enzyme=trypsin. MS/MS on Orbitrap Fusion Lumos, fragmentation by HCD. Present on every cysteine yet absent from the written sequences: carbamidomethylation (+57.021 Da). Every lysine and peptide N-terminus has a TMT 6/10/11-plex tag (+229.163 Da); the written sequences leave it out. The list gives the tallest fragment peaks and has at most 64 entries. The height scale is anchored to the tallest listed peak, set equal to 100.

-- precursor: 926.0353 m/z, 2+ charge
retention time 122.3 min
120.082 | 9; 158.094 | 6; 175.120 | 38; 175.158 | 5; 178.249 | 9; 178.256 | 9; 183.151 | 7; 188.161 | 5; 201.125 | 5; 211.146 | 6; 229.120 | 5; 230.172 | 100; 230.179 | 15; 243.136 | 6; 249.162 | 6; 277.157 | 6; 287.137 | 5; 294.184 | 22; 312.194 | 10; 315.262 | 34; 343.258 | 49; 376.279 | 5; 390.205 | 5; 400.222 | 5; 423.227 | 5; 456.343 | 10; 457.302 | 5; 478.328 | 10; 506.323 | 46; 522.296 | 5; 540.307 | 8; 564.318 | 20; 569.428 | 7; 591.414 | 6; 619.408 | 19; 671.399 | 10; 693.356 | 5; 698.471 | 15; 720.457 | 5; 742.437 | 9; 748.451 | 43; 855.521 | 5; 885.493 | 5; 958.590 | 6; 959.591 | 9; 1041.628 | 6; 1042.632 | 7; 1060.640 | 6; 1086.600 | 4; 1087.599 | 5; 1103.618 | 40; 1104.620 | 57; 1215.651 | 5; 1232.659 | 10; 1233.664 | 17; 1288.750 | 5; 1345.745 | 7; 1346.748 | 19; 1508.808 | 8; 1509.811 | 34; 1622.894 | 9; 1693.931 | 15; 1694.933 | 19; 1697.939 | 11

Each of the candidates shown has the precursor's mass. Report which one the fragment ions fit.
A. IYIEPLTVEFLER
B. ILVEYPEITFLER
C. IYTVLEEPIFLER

Candidate A, IYIEPLTVEFLER. b and y ions that find a matching peak: 12 for A, 5 for B and 6 for C.

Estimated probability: 99%
Fragment ions:
120.08 F immonium
158.09 y1-NH3
175.12 y1
183.15 PL-CO internal
201.13 TV internal
211.15 PL internal
229.12 VE internal
230.17 tag ion
243.14 IE internal
249.16 YI-CO internal
277.16 YI internal
287.14 y2-NH3
294.18 PLT-H2O internal
312.19 PLT internal
315.26 a1
343.26 b1
390.21 EFL internal
400.22 y3-NH3
478.33 a2
506.32 b2
540.31 PLTVE internal
564.32 y4
591.41 a3
619.41 b3
693.36 y5
720.46 a4
748.45 b4
958.59 b6
1041.63 b7-H2O
1042.63 b7-H2O iso1
1086.60 y9-NH3
1087.60 y9-NH3 iso1
1103.62 y9
1232.66 y10
1345.75 y11
1508.81 y12